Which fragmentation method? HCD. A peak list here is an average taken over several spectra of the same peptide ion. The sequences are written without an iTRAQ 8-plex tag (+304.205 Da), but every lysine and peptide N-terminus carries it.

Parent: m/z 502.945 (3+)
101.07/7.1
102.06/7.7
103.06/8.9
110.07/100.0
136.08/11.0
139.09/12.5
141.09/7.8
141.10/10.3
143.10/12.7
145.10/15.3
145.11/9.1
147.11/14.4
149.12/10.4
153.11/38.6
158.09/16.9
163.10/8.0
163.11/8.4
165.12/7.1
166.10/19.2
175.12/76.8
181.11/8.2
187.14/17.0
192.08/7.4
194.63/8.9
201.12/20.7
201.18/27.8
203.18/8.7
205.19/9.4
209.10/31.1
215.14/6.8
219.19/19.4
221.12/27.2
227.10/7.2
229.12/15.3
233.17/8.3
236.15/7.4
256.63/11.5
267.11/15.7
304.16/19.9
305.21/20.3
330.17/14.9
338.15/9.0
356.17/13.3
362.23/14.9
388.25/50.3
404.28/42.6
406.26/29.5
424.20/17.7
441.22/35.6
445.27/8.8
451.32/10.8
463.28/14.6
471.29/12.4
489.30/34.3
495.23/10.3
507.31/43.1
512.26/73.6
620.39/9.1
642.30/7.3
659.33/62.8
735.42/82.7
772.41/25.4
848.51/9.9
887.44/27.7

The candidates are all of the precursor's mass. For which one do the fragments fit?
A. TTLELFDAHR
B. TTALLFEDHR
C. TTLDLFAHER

Chosen: C (TTLDLFAHER).

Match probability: 0.99
Assignments:
102.06  immonium E
110.07  immonium H
158.09  y1-NH3
175.12  y1
181.11  int AH-CO
187.14  int TL-CO
201.12  int LD-CO
209.10  int AH
215.14  int TL
221.12  y3++
229.12  int LD
256.63  y4++
267.11  int HE
304.16  y2
305.21  intact tag
330.17  y5++
338.15  int AHE
356.17  int FAH
406.26  b1
424.20  y3-NH3
441.22  y3
489.30  b2-H2O
495.23  y4-NH3
507.31  b2
512.26  y4
620.39  b3
642.30  y5-NH3
659.33  y5
735.42  b4
772.41  y6
848.51  b5
887.44  y7